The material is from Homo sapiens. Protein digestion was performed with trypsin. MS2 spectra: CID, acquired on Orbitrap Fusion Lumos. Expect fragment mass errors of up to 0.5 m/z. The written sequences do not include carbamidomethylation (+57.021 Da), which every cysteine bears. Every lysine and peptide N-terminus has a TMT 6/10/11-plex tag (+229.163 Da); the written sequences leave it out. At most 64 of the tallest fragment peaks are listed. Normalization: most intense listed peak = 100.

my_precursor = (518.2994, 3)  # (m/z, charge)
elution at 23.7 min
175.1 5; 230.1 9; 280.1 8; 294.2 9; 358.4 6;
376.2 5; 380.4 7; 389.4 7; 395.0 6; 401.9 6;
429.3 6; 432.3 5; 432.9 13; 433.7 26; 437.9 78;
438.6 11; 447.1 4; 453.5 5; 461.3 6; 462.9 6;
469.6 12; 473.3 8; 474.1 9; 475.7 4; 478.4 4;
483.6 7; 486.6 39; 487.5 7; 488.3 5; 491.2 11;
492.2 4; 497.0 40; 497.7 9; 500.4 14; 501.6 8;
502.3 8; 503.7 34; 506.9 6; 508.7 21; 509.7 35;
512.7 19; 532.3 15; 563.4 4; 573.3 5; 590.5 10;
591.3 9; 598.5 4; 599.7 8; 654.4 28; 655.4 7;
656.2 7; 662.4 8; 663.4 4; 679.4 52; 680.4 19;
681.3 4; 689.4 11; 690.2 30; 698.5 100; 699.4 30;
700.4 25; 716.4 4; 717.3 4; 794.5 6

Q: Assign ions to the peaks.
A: y1 at 175.1 | y6 at 679.4 | y7 at 794.5 | b1²⁺ at 294.2 | b4²⁺ at 437.9 | b5²⁺ at 473.3 | b6²⁺ at 508.7 | b7²⁺ at 590.5 | b8²⁺ at 654.4 | b9²⁺ at 690.2 | y6-NH3 at 662.4 | precursor-H2O³⁺ at 512.7 | y6-NH3 13C at 663.4 | y6 13C at 680.4

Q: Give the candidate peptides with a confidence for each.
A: KATDAAYQAR
Probability: 99%
Next best: none in contention

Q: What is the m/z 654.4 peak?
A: That's b8²⁺ at m/z 654.4, in other words the first 8 residues (KATDAAYQ), charge 2+.

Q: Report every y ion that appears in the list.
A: y1, y6 and y7.